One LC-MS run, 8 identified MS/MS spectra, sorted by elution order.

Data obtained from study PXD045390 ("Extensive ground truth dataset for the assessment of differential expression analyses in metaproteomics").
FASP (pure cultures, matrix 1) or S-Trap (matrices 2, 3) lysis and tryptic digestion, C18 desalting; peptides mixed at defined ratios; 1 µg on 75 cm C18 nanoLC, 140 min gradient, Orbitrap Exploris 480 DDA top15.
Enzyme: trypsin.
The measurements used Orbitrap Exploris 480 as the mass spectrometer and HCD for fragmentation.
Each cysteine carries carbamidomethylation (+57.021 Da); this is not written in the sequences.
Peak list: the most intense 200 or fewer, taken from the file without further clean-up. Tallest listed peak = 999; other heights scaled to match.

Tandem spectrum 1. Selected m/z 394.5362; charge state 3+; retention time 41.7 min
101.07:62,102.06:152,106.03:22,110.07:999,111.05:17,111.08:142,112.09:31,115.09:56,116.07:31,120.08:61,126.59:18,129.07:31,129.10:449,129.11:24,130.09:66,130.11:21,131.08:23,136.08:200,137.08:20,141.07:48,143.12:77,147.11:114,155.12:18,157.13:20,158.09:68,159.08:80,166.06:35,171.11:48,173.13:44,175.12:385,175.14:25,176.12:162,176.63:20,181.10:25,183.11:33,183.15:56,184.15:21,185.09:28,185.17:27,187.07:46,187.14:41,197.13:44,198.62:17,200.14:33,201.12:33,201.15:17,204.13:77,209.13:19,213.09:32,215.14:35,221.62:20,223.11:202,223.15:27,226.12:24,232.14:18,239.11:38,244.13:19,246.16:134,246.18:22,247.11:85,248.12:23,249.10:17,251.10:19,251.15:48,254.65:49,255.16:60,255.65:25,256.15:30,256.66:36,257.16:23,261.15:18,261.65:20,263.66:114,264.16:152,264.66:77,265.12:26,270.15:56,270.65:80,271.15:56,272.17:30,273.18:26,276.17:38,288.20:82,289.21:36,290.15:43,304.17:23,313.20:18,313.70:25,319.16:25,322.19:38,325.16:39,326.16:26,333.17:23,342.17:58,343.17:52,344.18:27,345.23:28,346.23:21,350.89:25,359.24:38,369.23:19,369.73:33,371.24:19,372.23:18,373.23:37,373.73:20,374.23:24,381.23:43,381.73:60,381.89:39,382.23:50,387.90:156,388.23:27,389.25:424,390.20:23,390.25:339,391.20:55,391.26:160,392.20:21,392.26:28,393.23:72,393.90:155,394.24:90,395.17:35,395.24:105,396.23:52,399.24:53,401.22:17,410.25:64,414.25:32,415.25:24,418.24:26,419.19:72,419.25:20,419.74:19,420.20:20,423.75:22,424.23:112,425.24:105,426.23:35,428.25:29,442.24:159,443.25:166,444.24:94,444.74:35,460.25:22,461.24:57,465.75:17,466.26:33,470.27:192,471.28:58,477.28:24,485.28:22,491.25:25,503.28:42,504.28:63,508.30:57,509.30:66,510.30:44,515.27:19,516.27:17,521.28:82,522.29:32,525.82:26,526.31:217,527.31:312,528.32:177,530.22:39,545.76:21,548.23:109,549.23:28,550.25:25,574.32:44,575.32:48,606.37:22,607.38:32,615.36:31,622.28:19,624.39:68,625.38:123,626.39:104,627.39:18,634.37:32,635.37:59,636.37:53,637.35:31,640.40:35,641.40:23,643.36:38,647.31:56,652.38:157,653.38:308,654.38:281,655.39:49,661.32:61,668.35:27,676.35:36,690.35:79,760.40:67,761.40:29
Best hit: HLAAQIEEDR
Est. probability: 99%
Competing matches: none close
Elemental formula: C49H80N16O18 | Bond coverage: 7 of 9
Annotation:
  101.07 immonium Q
  102.06 immonium E
  110.07 immonium H
  111.08 immonium H isotope
  112.09 immonium R-NH3
  129.11 immonium R
  158.09 y1-NH3
  175.12 y1
  223.15 a2
  251.15 b2
  290.15 y2
  304.17 b3-H2O
  322.19 b3
  419.19 y3
  420.20 y3 isotope
  521.28 b5
  522.29 b5 isotope
  530.22 y4-H2O
  548.23 y4
  549.23 y4 isotope
  606.37 a6
  634.37 b6
  661.32 y5
Probably mixed in: EGRVPLHTLR (3+), giving b2 187.07, y2 288.20, b3 343.17, y3 389.25, b4 442.24, y4 526.31, b6 652.38

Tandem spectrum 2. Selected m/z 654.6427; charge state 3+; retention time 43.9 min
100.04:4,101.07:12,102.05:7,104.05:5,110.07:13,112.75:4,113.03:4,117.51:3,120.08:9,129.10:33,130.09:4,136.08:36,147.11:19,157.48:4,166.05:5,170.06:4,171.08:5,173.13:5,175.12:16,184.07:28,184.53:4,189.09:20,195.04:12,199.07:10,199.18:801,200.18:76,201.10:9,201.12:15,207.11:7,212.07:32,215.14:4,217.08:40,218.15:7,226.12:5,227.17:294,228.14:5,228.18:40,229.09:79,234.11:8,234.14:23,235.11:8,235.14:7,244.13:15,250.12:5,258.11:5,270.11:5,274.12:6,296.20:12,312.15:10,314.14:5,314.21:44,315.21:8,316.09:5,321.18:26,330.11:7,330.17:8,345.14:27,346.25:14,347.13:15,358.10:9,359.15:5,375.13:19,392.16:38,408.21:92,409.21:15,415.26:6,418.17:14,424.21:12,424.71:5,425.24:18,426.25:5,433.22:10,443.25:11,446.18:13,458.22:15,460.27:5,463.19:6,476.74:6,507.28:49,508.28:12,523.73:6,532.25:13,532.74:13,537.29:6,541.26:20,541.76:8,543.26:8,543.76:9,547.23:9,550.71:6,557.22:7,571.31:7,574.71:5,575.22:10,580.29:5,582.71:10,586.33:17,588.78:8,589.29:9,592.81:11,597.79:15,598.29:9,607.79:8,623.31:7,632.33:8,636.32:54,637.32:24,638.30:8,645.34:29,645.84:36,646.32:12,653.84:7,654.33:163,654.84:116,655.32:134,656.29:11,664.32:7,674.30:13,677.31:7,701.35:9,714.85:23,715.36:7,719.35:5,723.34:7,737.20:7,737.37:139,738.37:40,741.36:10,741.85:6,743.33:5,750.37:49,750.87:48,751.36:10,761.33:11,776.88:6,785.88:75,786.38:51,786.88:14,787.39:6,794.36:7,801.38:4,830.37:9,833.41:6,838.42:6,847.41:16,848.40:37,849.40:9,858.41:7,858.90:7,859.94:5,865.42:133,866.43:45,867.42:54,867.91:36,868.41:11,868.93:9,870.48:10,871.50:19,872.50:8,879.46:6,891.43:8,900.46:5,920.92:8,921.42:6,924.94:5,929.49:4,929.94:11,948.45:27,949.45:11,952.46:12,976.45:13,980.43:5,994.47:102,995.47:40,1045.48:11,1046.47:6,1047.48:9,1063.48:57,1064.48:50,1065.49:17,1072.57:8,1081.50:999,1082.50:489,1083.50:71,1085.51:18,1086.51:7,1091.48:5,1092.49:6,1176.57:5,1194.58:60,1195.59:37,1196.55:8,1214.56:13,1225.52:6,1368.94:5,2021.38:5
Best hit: NNYAATIEHGGAMNGDKAK
Est. probability: 90%
Competing matches: none close
Elemental formula: C81H128N26O29S | Bond coverage: 12 of 18 | Taxon: Rhizobium johnstonii
Annotation:
  102.05 immonium E
  104.05 immonium M
  110.07 immonium H
  129.10 y1-H2O
  130.09 y1-NH3
  136.08 immonium Y
  147.11 y1
  201.10 a2
  201.12 y2-NH3
  212.07 b2-NH3
  218.15 y2
  229.09 b2
  346.25 y3
  375.13 b3-NH3
  392.16 b3
  463.19 b4
  543.26 y11^2
  607.79 y12^2
  664.32 y13^2
  714.85 y14^2
  741.36 y15-H2O^2
  750.37 y15^2
  750.87 y15^2 isotope
  776.88 y16-H2O^2
  785.88 y16^2
  786.38 y16^2 isotope
  786.88 y16^2 2nd isotope
  858.41 y17-H2O^2
  858.90 y17-H2O^2 isotope
  867.42 y17^2
  867.91 y17^2 isotope
  868.41 y17^2 2nd isotope
  891.43 y9
  948.45 y10
  949.45 y10 isotope
  1085.51 y11
  1086.51 y11 isotope
  1196.55 y12-H2O
  1214.56 y12
Probably mixed in: IISEQTEVSSSK (2+), giving b2 227.17, y2 234.14, b3 314.21, y3 321.18, y4 408.21, b4 443.25, y5 507.28, b5 571.31, y6 636.32, y7 737.37, y8 865.42, b8 900.46, y9 994.47, y10 1081.50, y11 1194.58

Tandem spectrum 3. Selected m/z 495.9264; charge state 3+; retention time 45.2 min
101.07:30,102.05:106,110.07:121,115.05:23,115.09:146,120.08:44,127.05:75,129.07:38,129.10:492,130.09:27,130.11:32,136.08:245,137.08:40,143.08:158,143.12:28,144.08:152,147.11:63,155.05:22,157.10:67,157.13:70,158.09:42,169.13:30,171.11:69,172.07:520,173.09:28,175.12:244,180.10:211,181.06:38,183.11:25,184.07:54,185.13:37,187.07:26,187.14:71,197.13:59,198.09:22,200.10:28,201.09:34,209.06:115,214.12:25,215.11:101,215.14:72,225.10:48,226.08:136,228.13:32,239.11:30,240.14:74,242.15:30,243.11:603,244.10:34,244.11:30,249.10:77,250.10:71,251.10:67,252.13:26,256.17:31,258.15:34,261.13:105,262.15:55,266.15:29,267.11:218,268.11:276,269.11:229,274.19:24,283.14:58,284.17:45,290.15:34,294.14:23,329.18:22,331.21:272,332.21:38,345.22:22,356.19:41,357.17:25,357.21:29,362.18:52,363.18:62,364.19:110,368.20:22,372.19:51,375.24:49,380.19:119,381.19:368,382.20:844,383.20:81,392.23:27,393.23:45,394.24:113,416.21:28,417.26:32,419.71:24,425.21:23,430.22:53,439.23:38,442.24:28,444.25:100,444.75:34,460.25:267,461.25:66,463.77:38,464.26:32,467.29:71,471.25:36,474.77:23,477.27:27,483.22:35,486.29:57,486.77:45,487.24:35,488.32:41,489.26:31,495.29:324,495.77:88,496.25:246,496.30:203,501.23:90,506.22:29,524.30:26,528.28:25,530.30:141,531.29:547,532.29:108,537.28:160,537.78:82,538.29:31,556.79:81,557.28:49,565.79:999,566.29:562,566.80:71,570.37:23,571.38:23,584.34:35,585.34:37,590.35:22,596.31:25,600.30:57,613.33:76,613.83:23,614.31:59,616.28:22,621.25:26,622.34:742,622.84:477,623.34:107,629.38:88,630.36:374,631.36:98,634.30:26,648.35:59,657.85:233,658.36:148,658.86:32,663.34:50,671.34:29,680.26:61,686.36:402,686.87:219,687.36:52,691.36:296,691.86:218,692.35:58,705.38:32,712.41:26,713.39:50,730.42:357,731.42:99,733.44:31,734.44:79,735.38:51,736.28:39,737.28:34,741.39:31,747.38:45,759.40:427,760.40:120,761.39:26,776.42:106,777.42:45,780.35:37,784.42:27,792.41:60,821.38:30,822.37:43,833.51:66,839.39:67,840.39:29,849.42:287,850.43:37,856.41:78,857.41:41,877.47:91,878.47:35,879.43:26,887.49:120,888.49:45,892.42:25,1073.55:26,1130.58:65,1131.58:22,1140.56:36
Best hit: NGALGGEKEVAEGVR
Est. probability: 99%
Competing matches: none close
Elemental formula: C61H104N20O23 | Bond coverage: 13 of 14
Annotation:
  101.07 internal GA-CO
  102.05 immonium E
  115.05 internal GG
  129.07 internal GA
  129.10 internal GV-CO
  130.11 internal GV-CO isotope
  143.12 internal LG-CO
  144.08 a2
  155.05 b2-NH3
  157.10 internal GV
  157.13 internal AL-CO
  158.09 y1-NH3
  171.11 internal LG
  172.07 b2
  173.09 internal AE-CO
  175.12 y1
  185.13 internal AL
  187.07 internal GE
  201.09 internal AE
  215.11 a3
  225.10 b3-H2O
  226.08 b3-NH3
  228.13 internal LGG
  240.14 internal EK-H2O
  242.15 internal GAL
  243.11 b3
  244.11 b3 isotope
  258.15 internal EK
  266.15 y5^2
  274.19 y2
  331.21 y3
  332.21 y3 isotope
  356.19 b4
  357.21 internal KEV
  364.19 b8^2
  372.19 internal GGEK
  419.71 b9-H2O^2
  442.24 y4-H2O
  444.25 y8^2
  444.75 y8^2 isotope
  460.25 y4
  461.25 y4 isotope
  528.28 y10-H2O^2
  531.29 y5
  532.29 y5 isotope
  537.28 y10^2
  537.78 y10^2 isotope
  556.79 y11-H2O^2
  557.28 y11-NH3^2
  565.79 y11^2
  566.29 y11^2 isotope
  566.80 y11^2 2nd isotope
  613.33 y6-NH3
  622.34 y12^2
  622.84 y12^2 isotope
  623.34 y12^2 2nd isotope
  630.36 y6
  631.36 y6 isotope
  657.85 y13^2
  658.36 y13^2 isotope
  658.86 y13^2 2nd isotope
  686.36 y14^2
  686.87 y14^2 isotope
  687.36 y14^2 2nd isotope
  741.39 y7-H2O
  759.40 y7
  760.40 y7 isotope
  839.39 b9-NH3
  840.39 b9-NH3 isotope
  856.41 b9
  857.41 b9 isotope
  887.49 y8
  888.49 y8 isotope
  1130.58 y11
  1131.58 y11 isotope
Probably mixed in: AAGGSCLISR (2+), giving b2 143.08, b3 200.10, y2 262.15, y3 375.24, y4 488.32, y5 648.35, y6 735.38, y7 792.41, y8 849.42

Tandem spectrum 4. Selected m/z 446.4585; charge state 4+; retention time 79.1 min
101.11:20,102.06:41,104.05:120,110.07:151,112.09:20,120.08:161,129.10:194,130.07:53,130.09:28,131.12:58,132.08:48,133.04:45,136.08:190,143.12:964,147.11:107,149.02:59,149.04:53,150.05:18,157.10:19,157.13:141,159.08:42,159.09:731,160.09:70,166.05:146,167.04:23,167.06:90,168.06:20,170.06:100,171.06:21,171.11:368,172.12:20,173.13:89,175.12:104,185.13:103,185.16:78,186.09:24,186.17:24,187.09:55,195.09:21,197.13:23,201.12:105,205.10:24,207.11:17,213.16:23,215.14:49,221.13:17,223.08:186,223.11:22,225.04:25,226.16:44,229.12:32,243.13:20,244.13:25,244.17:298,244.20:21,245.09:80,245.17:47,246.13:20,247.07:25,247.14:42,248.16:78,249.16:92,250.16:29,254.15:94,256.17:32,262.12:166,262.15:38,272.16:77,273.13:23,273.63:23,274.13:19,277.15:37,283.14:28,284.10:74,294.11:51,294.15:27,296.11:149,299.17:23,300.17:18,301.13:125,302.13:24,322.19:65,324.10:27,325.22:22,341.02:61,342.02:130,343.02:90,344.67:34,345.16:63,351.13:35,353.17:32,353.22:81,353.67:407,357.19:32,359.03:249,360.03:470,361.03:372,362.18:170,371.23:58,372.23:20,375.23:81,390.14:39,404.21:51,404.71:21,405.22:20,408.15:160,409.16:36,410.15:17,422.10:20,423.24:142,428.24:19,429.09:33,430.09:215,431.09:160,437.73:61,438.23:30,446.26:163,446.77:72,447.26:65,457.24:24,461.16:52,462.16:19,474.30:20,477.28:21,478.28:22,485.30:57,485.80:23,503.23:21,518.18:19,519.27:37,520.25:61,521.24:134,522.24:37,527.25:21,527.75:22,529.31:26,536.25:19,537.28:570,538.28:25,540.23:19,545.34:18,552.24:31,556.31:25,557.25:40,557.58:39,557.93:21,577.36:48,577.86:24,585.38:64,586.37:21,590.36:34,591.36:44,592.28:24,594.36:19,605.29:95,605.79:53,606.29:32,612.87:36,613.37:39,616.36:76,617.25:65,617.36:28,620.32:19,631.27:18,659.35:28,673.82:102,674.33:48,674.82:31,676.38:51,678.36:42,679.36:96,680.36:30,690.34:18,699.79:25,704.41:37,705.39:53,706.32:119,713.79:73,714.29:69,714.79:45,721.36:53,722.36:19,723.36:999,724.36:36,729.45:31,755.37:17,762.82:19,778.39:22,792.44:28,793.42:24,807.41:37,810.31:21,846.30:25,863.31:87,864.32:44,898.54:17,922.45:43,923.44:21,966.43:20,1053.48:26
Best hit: ICYHGVMDMFREPK
Est. probability: 90%
Competing matches: none close
Elemental formula: C78H119N21O21S3 | Bond coverage: 11 of 13
Annotation:
  101.11 immonium K
  102.06 immonium E
  104.05 immonium M
  110.07 immonium H
  112.09 immonium R-NH3
  120.08 immonium F
  129.10 y1-H2O
  130.09 y1-NH3
  133.04 immonium C(cam)
  136.08 immonium Y
  147.11 y1
  226.16 y2-H2O
  244.17 y2
  245.17 y2 isotope
  246.13 a2
  274.13 b2
  404.21 y6^2
  404.71 y6^2 isotope
  405.22 y6^2 2nd isotope
  527.25 y8^2
  527.75 y8^2 isotope
  529.31 y4
  557.25 y13^3
  557.58 y13^3 isotope
  605.29 y10^2
  605.79 y10^2 isotope
  606.29 y10^2 2nd isotope
  659.35 y5-NH3
  673.82 y11^2
  674.33 y11^2 isotope
  676.38 y5
  807.41 y6
  922.45 y7
  1053.48 y8

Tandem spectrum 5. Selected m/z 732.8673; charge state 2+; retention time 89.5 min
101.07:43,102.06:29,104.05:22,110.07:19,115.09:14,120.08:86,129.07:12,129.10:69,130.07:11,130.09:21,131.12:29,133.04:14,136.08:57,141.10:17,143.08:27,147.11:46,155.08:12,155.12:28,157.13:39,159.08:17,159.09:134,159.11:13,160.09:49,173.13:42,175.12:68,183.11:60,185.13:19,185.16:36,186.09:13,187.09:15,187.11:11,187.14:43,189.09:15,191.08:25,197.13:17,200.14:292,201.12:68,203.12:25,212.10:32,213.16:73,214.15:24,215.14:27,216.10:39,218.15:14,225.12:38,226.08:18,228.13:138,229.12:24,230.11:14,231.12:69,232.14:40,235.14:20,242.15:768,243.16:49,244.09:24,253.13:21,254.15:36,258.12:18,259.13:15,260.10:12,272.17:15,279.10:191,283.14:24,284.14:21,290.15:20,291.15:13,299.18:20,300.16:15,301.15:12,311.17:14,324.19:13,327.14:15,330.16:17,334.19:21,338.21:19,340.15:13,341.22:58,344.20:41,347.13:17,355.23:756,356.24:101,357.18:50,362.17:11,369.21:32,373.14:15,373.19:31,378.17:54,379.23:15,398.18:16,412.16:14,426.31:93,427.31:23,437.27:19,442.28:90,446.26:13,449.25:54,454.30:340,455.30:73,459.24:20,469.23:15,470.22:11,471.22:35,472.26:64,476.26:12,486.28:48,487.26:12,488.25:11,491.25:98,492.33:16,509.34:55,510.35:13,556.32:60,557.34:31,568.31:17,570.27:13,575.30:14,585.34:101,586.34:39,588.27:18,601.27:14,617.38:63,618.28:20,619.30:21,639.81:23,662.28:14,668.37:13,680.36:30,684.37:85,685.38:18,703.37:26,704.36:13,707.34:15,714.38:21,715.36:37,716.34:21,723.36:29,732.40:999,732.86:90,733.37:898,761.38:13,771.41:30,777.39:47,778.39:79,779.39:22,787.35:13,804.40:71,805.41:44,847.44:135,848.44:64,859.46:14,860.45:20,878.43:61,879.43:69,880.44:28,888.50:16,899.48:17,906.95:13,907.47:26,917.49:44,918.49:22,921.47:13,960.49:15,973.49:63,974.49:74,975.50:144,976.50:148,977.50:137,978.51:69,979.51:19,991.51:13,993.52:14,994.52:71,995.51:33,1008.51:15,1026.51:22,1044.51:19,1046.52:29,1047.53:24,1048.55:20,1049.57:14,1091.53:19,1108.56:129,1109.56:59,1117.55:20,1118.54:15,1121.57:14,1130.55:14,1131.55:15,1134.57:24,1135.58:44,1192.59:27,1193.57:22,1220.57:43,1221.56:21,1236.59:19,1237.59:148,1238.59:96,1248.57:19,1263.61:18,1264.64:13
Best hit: NIENFYQNPLGR
Est. probability: 99%
Competing matches: none close
Elemental formula: C65H97N19O20 | Bond coverage: 9 of 11
Annotation:
  101.07 immonium Q
  102.06 immonium E
  120.08 immonium F
  136.08 immonium Y
  175.12 y1
  200.14 a2
  228.13 b2
  232.14 y2
  334.19 y6-NH3^2
  340.15 b3-NH3
  357.18 b3
  442.28 y4
  471.22 b4
  556.32 y5
  601.27 b5-NH3
  618.28 b5
  619.30 y10^2
  684.37 y6
  685.38 y6 isotope
  732.86 precursor^2
  847.44 y7
  848.44 y7 isotope
  994.52 y8
  1091.53 y9-NH3
  1108.56 y9
  1109.56 y9 isotope
  1220.57 y10-NH3
  1221.56 y10-NH3 isotope
  1237.59 y10
  1238.59 y10 isotope

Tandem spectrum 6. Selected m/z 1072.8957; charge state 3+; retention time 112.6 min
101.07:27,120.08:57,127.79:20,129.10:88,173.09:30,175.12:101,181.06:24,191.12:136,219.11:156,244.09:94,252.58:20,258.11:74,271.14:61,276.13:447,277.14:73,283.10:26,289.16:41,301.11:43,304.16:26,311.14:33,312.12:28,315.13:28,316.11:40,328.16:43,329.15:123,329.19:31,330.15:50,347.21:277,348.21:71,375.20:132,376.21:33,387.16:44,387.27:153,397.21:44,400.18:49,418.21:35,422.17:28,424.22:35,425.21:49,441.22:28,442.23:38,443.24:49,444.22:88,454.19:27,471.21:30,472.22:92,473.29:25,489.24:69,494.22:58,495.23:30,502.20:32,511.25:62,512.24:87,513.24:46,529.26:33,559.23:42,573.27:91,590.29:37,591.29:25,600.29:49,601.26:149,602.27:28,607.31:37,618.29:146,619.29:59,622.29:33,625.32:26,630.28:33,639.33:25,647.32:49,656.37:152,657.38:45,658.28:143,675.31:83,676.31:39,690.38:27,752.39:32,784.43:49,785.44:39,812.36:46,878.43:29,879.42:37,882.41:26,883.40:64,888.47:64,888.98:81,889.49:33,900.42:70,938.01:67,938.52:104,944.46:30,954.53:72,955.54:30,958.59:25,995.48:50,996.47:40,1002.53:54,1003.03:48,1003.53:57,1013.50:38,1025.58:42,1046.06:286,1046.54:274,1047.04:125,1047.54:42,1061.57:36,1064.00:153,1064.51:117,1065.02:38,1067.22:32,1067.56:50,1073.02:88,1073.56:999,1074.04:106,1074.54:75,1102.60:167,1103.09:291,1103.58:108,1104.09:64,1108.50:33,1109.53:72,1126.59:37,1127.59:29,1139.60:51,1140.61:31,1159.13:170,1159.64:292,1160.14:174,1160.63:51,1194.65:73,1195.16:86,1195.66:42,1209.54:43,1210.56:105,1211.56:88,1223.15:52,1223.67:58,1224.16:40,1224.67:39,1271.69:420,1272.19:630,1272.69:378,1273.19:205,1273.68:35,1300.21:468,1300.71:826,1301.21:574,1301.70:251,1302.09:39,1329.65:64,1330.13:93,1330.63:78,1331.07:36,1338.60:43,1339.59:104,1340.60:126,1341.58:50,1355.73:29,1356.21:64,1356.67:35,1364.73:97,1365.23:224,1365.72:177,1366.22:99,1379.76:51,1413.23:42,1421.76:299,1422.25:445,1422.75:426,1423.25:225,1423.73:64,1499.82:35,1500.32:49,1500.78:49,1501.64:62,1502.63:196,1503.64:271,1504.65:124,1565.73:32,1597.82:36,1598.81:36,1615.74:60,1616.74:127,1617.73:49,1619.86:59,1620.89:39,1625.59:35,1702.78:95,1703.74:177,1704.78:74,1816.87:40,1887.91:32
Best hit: AFGVNEGPGALISEVRPGSPAANAGIQPGDVIR
Est. probability: 99%
Competing matches: none close
Elemental formula: C140H226N42O45 | Bond coverage: 22 of 32
Annotation:
  101.07 immonium Q
  120.08 immonium F
  175.12 y1
  191.12 a2
  219.11 b2
  244.09 internal NE
  271.14 internal GVN
  276.13 b3
  277.14 b3 isotope
  283.10 internal NEG-H2O
  301.11 internal NEG
  304.16 internal FGV
  328.16 internal AANA
  347.21 a4
  348.21 a4 isotope
  375.20 b4
  376.21 b4 isotope
  387.27 y3
  400.18 internal GVNE
  418.21 internal FGVN
  472.22 b5-NH3
  489.24 b5
  590.29 a6
  600.29 b6-H2O
  601.26 b6-NH3
  618.29 b6
  619.29 b6 isotope
  647.32 a7
  656.37 y6
  658.28 b7-NH3
  675.31 b7
  676.31 b7 isotope
  784.43 y7
  785.44 y7 isotope
  812.36 b9-NH3
  882.41 b10-H2O
  883.40 b10-NH3
  888.47 y18^2
  888.98 y18^2 isotope
  900.42 b10
  938.01 y19^2
  938.52 y19^2 isotope
  954.53 y9
  955.54 y9 isotope
  995.48 b11-H2O
  996.47 b11-H2O isotope
  1002.53 y20^2
  1003.03 y20^2 isotope
  1003.53 y20^2 2nd isotope
  1013.50 b11
  1025.58 y10
  1046.06 y21^2
  1067.22 precursor-NH3^3
  1102.60 y22^2
  1126.59 b12
  1127.59 b12 isotope
  1139.60 y11
  1140.61 y11 isotope
  1159.13 y23^2
  1159.64 y23^2 isotope
  1160.14 y23^2 2nd isotope
  1160.63 y23^2 3rd isotope
  1194.65 y24^2
  1223.15 y25^2
  1271.69 y26^2
  1272.19 y26^2 isotope
  1272.69 y26^2 2nd isotope
  1273.19 y26^2 3rd isotope
  1300.21 y27^2
  1300.71 y27^2 isotope
  1301.21 y27^2 2nd isotope
  1301.70 y27^2 3rd isotope
  1355.73 y28-H2O^2
  1356.21 y28-NH3^2
  1364.73 y28^2
  1365.23 y28^2 isotope
  1365.72 y28^2 2nd isotope
  1366.22 y28^2 3rd isotope
  1413.23 y29-NH3^2
  1421.76 y29^2
  1422.25 y29^2 isotope
  1422.75 y29^2 2nd isotope
  1423.25 y29^2 3rd isotope
  1423.73 b15-H2O
  1597.82 b16
  1598.81 b16 isotope
  1619.86 y17
Probably mixed in: QEALSLYETDDFEEALNR (2+), giving b2 258.11, y2 289.16, b3 329.15, b4 442.23, y10 1209.54, y12 1501.64

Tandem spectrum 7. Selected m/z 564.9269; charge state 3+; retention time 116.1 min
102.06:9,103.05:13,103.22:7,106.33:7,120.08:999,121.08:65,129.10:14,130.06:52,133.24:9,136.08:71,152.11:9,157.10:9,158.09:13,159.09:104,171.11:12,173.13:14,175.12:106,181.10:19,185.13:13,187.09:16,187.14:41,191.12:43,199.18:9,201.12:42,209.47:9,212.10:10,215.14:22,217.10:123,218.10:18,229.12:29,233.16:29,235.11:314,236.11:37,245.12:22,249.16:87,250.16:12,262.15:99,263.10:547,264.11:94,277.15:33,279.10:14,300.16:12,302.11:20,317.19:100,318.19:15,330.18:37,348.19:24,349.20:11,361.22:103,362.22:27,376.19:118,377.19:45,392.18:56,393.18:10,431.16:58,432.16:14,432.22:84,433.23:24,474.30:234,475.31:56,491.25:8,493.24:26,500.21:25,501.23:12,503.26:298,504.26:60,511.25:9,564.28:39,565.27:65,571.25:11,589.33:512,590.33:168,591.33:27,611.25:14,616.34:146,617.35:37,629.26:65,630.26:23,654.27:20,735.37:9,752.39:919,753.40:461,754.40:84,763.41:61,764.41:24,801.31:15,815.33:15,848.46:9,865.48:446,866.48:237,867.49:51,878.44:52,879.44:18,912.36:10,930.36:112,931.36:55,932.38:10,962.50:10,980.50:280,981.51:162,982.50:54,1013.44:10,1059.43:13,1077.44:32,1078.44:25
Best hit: M(ox)PDAPTWDFIADAAR
Est. probability: 99%
Competing matches: none close
Elemental formula: C75H109N19O24S | Bond coverage: 9 of 14
Annotation:
  120.08 immonium F
  121.08 immonium F isotope
  158.09 y1-NH3
  159.09 immonium W
  175.12 y1
  181.10 b2-CH4SO
  217.10 a2
  218.10 a2 isotope
  300.16 y3-NH3
  317.19 y3
  318.19 y3 isotope
  431.16 b4
  432.22 y4
  500.21 internal PTWD
  503.26 y5
  504.26 y5 isotope
  611.25 b6-H2O
  616.34 y6
  617.35 y6 isotope
  629.26 b6
  630.26 b6 isotope
  763.41 y7
  764.41 y7 isotope
  815.33 b7
  878.44 y8
  879.44 y8 isotope
  912.36 b8-H2O
  930.36 b8
  931.36 b8 isotope
  1013.44 b9-CH4SO
  1059.43 b9-H2O
  1077.44 b9
  1078.44 b9 isotope
Probably mixed in: FDIYDLVSR (2+), giving y2 262.15, b2 263.10, y3 361.22, b3 376.19, y4 474.30, y5 589.33, y6 752.39, y7 865.48, y8 980.50

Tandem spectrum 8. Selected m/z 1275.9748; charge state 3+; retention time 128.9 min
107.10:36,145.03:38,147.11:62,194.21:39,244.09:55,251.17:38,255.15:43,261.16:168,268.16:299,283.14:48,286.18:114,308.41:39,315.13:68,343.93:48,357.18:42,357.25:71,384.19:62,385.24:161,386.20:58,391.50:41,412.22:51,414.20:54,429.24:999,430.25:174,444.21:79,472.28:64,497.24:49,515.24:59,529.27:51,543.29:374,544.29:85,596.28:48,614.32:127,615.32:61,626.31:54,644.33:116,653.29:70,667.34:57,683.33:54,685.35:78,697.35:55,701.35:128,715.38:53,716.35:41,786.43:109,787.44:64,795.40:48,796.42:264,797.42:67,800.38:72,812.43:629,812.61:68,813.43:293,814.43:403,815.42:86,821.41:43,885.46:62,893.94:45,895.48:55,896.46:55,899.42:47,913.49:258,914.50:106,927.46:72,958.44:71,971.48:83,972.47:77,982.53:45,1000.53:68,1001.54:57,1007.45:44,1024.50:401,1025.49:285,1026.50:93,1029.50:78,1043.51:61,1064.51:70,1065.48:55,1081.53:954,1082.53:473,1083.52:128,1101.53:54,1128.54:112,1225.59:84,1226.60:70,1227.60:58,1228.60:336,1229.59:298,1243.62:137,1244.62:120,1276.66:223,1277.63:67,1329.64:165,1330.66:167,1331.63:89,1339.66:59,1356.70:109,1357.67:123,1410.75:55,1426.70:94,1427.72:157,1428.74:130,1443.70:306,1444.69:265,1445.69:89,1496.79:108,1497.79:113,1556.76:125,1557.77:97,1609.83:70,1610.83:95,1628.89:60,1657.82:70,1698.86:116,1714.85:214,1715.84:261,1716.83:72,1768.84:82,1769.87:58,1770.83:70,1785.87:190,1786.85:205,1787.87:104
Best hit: ATLVSGDGIVSNELASIAGDAVAGTLNTFGPDPTANPANK
Est. probability: 99%
Competing matches: none close
Elemental formula: C164H265N45O60 | Bond coverage: 29 of 39
Annotation:
  147.11 y1
  244.09 internal NE
  261.16 y2
  268.16 b3-H2O
  283.14 internal ANP
  286.18 b3
  315.13 internal AGDA
  357.18 internal NEL
  357.25 a4
  384.19 internal PTAN
  385.24 b4
  412.22 y4-NH3
  429.24 y4
  430.25 y4 isotope
  444.21 internal SNEL
  472.28 b5
  543.29 y5
  544.29 y5 isotope
  614.32 y6
  626.31 b7-H2O
  644.33 b7
  683.33 b8-H2O
  701.35 b8
  715.38 y7
  786.43 a9
  787.44 a9 isotope
  795.40 y8-NH3
  796.42 b9-H2O
  797.42 b9-H2O isotope
  812.43 y8
  813.43 y8 isotope
  814.43 b9
  895.48 b10-H2O
  913.49 b10
  914.50 b10 isotope
  927.46 y9
  982.53 b11-H2O
  1000.53 b11
  1001.54 b11 isotope
  1024.50 y10
  1025.49 y10 isotope
  1026.50 y10 2nd isotope
  1064.51 y22^2
  1081.53 y11
  1082.53 y11 isotope
  1225.59 b13-H2O
  1226.60 b13-H2O isotope
  1227.60 b13-H2O 2nd isotope
  1228.60 y12
  1243.62 b13
  1244.62 b13 isotope
  1329.64 y13
  1339.66 b14-NH3
  1356.70 b14
  1427.72 b15
  1443.70 y14
  1496.79 b16-H2O
  1497.79 b16-H2O isotope
  1556.76 y15
  1557.77 y15 isotope
  1609.83 b17-H2O
  1610.83 b17-NH3
  1657.82 y16
  1698.86 b18
  1714.85 y17
  1768.84 y18-NH3
  1785.87 y18